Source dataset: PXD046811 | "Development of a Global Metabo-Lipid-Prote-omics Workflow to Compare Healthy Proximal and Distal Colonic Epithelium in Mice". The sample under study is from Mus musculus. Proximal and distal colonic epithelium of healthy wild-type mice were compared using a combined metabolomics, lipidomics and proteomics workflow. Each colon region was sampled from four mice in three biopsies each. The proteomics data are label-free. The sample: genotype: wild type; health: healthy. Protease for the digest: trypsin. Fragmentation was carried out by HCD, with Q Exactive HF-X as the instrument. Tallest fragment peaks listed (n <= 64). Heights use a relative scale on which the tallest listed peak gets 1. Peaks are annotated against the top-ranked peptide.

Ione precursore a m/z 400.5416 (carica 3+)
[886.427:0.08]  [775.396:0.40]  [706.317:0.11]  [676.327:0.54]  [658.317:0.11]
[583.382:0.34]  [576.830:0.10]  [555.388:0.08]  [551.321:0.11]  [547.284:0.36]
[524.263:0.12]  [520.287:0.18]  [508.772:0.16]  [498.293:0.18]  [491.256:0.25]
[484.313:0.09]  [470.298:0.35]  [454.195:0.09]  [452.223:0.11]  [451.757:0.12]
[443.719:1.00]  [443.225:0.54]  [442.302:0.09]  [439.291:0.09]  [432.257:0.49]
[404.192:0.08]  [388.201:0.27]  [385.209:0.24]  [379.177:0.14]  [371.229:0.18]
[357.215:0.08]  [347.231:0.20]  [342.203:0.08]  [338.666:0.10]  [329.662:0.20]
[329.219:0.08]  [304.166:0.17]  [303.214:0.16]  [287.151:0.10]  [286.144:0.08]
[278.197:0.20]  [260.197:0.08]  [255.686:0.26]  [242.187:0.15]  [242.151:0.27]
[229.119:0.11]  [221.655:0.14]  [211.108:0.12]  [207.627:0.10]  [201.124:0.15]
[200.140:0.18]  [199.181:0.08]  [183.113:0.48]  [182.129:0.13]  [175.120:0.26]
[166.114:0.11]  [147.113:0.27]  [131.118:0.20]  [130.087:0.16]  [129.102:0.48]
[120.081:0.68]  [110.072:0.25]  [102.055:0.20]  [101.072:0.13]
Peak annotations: imm. E = 102.055; imm. F = 120.081; y1-H2O = 129.102; y1-NH3 = 130.087; y1 = 147.113; y2 = 260.197; b2-NH3 = 287.151; y3-H2O = 329.219; y3 = 347.231; b3-NH3 = 388.201; y5 = 551.321; b6 = 706.317
Best match: FRTEDGFSLK 0.99
Molecular formula: C54H82N14O17
Matched intensity: 20%
Bond coverage: 5 of 9
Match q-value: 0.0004
Measured neutral mass: 1198.603 Da
Residues the ladder does not order: F1-D5
Likely also present: LKEVLLQVEDERK, charge 4, m/z 400.48; its peaks: b2 = 242.187; y2 = 303.214; b3 = 371.229; y3 = 432.257; b4 = 470.298; y4 = 547.284; b5 = 583.382; y5 = 676.327; y6 = 775.396